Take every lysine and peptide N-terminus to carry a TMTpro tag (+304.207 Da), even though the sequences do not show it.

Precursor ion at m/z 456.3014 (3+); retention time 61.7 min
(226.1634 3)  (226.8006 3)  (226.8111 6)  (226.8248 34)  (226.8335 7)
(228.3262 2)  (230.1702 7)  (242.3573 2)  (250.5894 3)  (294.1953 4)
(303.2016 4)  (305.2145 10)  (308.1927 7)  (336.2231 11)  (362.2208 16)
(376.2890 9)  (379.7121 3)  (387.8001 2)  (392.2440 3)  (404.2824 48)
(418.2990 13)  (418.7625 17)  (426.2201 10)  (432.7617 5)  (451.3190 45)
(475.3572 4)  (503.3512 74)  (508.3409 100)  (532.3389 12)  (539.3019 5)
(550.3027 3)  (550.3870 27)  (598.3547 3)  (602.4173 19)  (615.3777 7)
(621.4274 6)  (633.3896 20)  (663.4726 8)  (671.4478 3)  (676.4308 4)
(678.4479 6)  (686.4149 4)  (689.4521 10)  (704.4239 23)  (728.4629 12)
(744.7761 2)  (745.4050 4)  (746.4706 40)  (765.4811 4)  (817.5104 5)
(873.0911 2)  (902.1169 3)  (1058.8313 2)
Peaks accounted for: 451.32 y1; 226.16 y1++; 508.34 y2; 621.43 y3; 678.45 y4; 765.48 y5; 404.28 b1; 503.35 b2; 602.42 b3; 689.45 b4; 746.47 b5; 671.45 b4-H2O; 728.46 b5-H2O; 376.29 a1; 475.36 a2; 305.21 tag ion
Proposed sequence: VVVSGIGK
Conf.: near certain
Mods: only the fixed ones
Monoisotopic mass: 1365.8841 Da
Precursor mass error: -1.2 ppm
Backbone bonds with an ion: 7 of 7

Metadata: Protein cleavage by trypsin. The mass spectrometer used for acquisition was Orbitrap Fusion Lumos.